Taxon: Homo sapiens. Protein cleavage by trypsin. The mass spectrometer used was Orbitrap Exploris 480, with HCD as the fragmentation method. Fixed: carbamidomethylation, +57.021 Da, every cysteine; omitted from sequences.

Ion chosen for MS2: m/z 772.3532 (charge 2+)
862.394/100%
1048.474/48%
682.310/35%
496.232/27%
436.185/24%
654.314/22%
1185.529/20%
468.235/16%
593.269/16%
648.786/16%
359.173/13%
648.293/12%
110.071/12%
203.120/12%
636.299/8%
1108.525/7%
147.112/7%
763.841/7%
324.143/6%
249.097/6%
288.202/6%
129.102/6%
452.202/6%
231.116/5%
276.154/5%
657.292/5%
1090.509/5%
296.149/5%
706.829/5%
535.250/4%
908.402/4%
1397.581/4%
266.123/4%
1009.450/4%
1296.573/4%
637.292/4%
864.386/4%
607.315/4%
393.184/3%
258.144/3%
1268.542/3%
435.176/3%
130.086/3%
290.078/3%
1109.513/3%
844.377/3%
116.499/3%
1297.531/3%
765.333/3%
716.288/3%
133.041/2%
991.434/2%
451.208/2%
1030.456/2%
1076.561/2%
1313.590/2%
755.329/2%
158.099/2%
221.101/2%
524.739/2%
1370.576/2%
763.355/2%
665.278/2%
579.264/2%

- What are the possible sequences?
  MVQHWPETVCEK
P(correct): 99%

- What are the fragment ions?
  immonium H 110.071
y1-H2O 129.102
y1-NH3 130.086
immonium C(cam) 133.041
y1 147.112
a2 203.120
b2 231.116
y2-H2O 258.144
internal QH 266.123
y2 276.154
internal CE 290.078
internal HW-CO 296.149
internal HW 324.143
b3 359.173
y3 436.185
internal QHW 452.202
a4 468.235
b4 496.232
y8^2 524.739
y4 535.250
y9^2 593.269
y5 636.299
y10-H2O^2 648.293
y10-NH3^2 648.786
a5 654.314
y10^2 657.292
b5-NH3 665.278
b5 682.310
y11^2 706.829
internal PETVCE 716.288
parent-H2O^2 763.355
parent-NH3^2 763.841
y6 765.333
y7-H2O 844.377
y7 862.394
b7 908.402
b8-H2O 991.434
b8 1009.450
y8-H2O 1030.456
y8 1048.474
b9-H2O 1090.509
b9 1108.525
y9 1185.529
b10 1268.542
y10-NH3 1296.573
y10 1313.590
b11 1397.581

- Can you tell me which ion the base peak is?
  m/z 862.394 corresponds to y7, i.e. the last 7 residues (PETVCEK), charge 1+.

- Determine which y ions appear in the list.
  y1, y2, y3, y4, y5, y6, y7, y8, y9, y10 and y11.